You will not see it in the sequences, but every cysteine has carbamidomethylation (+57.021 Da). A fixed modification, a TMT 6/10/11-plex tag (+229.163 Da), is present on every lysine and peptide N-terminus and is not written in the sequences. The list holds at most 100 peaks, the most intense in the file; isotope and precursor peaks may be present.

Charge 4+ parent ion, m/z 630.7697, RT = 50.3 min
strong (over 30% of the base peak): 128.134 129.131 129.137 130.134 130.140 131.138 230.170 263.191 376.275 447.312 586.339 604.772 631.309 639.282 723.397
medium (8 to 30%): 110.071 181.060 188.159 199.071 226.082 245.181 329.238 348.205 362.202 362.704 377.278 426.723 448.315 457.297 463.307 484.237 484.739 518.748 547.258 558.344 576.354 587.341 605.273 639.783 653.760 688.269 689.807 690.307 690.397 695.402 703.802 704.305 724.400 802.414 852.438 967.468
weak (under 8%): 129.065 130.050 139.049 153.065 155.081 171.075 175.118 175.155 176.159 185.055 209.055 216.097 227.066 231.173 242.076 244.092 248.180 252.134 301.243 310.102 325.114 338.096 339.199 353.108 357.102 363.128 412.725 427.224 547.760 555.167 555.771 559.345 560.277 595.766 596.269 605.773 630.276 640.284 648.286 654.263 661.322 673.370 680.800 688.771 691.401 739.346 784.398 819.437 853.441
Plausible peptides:
1. VQEHEDS(ph)GDS(ph)EVENEAK 99%
Mods: phosphorylation on S7 and phosphorylation on S10; Molecular formula: C91[13C]8H158N24[15N]2O46P2; Theoretical neutral mass: 2519.0508 Da; Share of listed intensity explained: 71%; Bond coverage: 12 of 16; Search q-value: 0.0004; Source protein: U3 small nucleolar RNA-associated protein 18 homolog (UTP18, Q9Y5J1); Location: 115-131; Protein's organism: Homo sapiens; Measured neutral mass: 2519.050 Da
Fragment annotation:
376.275 y1
447.312 y2
129.131 tag reporter
130.134 tag reporter
131.138 tag reporter
130.140 tag reporter
230.170 intact tag
128.134 tag reporter
586.339 b3
129.137 tag reporter
723.397 b4
604.772 b9-H3PO4^2
110.071 imm H
558.344 a3
457.297 b2
362.202 b4^2
484.237 b6^2
426.723 b5^2
852.438 b5
690.397 y4
605.273 b9-H3PO4^2 iso1
576.354 y3
547.258 b8-H3PO4^2
226.082 int EN-H2O
329.238 b1
448.315 y2 iso1
518.748 b7-H3PO4^2
695.402 a4
724.400 b4 iso1
653.760 b9^2
587.341 b3 iso1
688.269 b10-H3PO4^2
377.278 y1 iso1
484.739 b6^2 iso1
967.468 b6
802.414 y5-NH3
362.704 b4^2 iso1
673.370 y4-NH3
427.224 b5^2 iso1
244.092 int EN
547.760 b8-H3PO4^2 iso1
691.401 y4 iso1
853.441 b5 iso1
301.243 a1
819.437 y5
654.263 b9^2 iso1
231.173 intact tag iso1
605.773 b9-H3PO4^2 iso2
216.097 int EN-CO
559.345 a3 iso1
688.771 b10-H3PO4^2 iso1

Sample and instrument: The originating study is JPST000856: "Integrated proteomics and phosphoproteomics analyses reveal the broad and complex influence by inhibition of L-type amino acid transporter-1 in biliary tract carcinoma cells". The biological material was derived from Homo sapiens. Recorded for this sample: strain: KKU-100; material: biliary tract cancer cells; extract: IMAC phosphopeptide enrichment. Digest: trypsin. The mass spectrometer used for acquisition was Q Exactive.